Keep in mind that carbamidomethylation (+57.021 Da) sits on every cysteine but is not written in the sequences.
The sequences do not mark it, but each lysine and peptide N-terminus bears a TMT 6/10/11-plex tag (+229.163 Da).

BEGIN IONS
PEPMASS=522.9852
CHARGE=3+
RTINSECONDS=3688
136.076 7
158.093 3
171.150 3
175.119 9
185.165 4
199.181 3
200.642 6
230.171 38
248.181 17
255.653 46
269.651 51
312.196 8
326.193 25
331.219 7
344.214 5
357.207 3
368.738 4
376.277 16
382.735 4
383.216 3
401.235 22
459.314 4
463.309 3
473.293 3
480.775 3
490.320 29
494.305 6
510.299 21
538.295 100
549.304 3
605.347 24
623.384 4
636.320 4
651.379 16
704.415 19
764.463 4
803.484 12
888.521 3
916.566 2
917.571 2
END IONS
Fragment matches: 376.277 = y1 +K, 490.320 = y2 +N, 605.347 = y3 +D, 704.415 = y4 +V, 803.484 = y5 +V, 916.566 = y6 +I, 344.214 = b1 +N, 401.235 = b2 +G, 538.295 = b3 +H, 269.651 = b3^2, 651.379 = b4 +I, 326.193 = b4^2, 764.463 = b5 +I, 382.735 = b5^2, 473.293 = y2-NH3, 510.299 = a3, 623.384 = a4, 230.171 = whole tag, 917.571 = y6 13C
Call: NGHIIVVDNK - firm
PTMs: only the fixed ones
Chemical formula: C64[13C]8H121N17[15N]2O19
Mass error: +2.7 ppm
Share of listed intensity explained: 73%
Backbone bonds with an ion: 9 of 9
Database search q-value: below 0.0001
Measured neutral mass: 1565.934 Da
Order taken from the database: none

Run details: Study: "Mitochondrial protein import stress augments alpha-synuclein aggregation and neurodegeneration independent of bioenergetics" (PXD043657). The sample comes from Mus musculus. The enzyme used for digestion was trypsin. The mass spectrometer was Orbitrap Fusion Lumos.